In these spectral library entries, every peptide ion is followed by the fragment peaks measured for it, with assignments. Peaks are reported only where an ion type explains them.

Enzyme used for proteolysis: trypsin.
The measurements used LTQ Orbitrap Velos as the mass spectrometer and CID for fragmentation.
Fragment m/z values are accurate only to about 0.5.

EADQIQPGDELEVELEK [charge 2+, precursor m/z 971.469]
-----
  (298.17 1) b3-H2O
  (389.31 1) y3
  (426.18 6) b4-H2O
  (444.27 2) b4
  (518.33 4) y4
  (539.28 9) b5-H2O
  (557.27 9) b5
  (558.33 2) b5 iso1
  (617.42 2) y5
  (667.35 6) b6-H2O
  (668.33 7) b6-NH3
  (669.38 1) b6-NH3 iso1
  (684.53 2) y12-H2O(2+)
  (685.33 14) b6
  (686.43 4) b6 iso1
  (746.54 2) y6
  (814.20 2) y14(2+)
  (859.54 2) y7
  (988.71 3) y8
  (989.53 1) y8 iso1
  (1160.67 4) y10
  (1161.76 2) y10 iso1
  (1257.70 100) y11
  (1258.70 54) y11 iso1
  (1325.62 1) b12
  (1326.68 1) b12 iso1
  (1367.73 2) y12-H2O
  (1368.79 8) y12-NH3
  (1369.78 5) y12-NH3 iso1
  (1385.75 20) y12
  (1386.77 13) y12 iso1
  (1424.79 3) b13
  (1425.72 2) b13 iso1
  (1498.88 2) y13
  (1553.80 2) b14
  (1554.70 1) b14 iso1
-----
Confidence: firm